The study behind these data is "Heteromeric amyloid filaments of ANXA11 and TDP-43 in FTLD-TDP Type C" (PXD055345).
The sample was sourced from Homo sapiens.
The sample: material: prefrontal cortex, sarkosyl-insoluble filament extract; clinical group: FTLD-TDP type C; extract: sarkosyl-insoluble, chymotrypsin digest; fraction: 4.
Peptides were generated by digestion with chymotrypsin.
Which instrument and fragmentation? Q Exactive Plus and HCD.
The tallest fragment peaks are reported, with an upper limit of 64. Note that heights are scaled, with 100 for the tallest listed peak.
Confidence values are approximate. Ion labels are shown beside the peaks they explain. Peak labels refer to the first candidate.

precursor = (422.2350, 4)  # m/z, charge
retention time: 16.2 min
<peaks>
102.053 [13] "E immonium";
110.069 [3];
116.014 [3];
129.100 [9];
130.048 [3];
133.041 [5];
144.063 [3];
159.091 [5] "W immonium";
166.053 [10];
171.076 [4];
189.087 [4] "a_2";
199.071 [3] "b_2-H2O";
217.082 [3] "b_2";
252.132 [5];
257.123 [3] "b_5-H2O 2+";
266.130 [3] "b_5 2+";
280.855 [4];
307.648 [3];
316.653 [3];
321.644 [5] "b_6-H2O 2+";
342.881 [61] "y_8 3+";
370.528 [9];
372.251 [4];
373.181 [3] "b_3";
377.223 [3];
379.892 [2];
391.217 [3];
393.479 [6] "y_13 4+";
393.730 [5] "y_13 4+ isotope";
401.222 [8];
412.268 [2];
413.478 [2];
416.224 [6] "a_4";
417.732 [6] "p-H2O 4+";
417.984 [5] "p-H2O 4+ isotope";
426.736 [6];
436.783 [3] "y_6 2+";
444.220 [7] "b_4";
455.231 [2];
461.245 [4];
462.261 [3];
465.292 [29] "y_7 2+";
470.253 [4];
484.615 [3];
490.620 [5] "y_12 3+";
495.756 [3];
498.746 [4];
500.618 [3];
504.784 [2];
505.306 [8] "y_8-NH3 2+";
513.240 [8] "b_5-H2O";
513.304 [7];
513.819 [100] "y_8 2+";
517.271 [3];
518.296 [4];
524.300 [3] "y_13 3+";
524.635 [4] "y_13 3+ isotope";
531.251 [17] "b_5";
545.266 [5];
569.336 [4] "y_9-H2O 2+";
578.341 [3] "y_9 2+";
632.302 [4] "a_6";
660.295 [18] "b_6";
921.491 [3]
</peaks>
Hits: {"DTRASEPGKKRVRW": 0.99}
Mods: none | Formula: C72H120N26O21 | Mass error: -0.7 ppm | Bonds covered: 8 of 13 | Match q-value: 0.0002 | Measured neutral mass: 1684.911 Da | Residues the ladder does not order: K9-W14